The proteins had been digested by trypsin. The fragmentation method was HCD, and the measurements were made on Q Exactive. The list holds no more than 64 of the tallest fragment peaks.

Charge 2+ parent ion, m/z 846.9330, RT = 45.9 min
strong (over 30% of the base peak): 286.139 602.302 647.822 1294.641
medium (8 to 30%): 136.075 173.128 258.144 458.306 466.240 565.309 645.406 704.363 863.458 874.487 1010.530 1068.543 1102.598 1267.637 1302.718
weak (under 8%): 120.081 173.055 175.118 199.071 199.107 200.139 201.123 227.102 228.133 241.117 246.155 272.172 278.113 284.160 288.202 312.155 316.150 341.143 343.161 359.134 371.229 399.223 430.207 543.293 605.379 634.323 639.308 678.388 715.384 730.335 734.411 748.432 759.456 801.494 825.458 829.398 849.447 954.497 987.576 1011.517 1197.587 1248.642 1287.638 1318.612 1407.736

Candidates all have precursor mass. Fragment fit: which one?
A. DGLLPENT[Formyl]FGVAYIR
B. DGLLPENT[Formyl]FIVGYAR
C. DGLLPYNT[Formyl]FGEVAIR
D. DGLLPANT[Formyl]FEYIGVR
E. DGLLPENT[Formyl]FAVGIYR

Option: B; peptide: DGLLPENT[Formyl]FIVGYAR.

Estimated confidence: fairly confident, 90%
Explained peaks: y1 at 175.118; y2 at 246.155; y4 at 466.240; y5 at 565.309; y6 at 678.388; y7 at 825.458; y8 at 954.497; y9 at 1068.543; y10 at 1197.587; y11 at 1294.641; y11++ at 647.822; y12 at 1407.736; y12++ at 704.363; b2 at 173.055; b3 at 286.139; b4 at 399.223; y11-NH3++ at 639.308; a3 at 258.144; a4 at 371.229; internal PE-CO at 199.107; internal PE at 227.102; internal PEN at 341.143; internal PENT[Formyl]FI at 730.335; immonium F at 120.081; immonium Y at 136.075